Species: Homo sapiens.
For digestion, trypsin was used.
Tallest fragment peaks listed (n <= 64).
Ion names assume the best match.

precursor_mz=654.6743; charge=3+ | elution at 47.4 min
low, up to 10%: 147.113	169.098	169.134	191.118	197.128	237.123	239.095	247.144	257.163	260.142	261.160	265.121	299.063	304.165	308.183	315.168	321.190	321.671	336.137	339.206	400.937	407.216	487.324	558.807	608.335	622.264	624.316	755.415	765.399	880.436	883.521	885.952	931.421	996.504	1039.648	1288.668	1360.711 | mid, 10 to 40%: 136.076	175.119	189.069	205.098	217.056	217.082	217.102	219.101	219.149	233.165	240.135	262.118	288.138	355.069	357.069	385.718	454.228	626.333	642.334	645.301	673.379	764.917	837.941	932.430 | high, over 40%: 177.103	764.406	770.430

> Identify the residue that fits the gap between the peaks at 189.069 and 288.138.
Difference 99.069, in line with valine (V) (residue mass 99.068).

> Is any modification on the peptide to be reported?
Nope.

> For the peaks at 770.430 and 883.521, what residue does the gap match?
The match is leucine or isoleucine (L/I): gap 113.091, residue mass 113.084.

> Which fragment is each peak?
147.113: y1 +K, 673.379: y5, 770.430: y6 +P, 385.718: y6 2+, 883.521: y7 +L, 1288.668: y11, 764.406: y14 2+ +PAA, 837.941: y15 2+ +F, 189.069: b2 +MG, 288.138: b3 +V, 932.430: b10, 260.142: a3, 240.135: int PAA, 304.165: int GVF

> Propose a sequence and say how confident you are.
1. MGVFPAASGNFLPPSWRK | 99%

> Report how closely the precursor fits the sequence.
From the calculated m/z, 654.6733, an error of +1.5 ppm follows.

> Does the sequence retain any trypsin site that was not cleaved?
Cleavage did not occur after R17; the total is 1.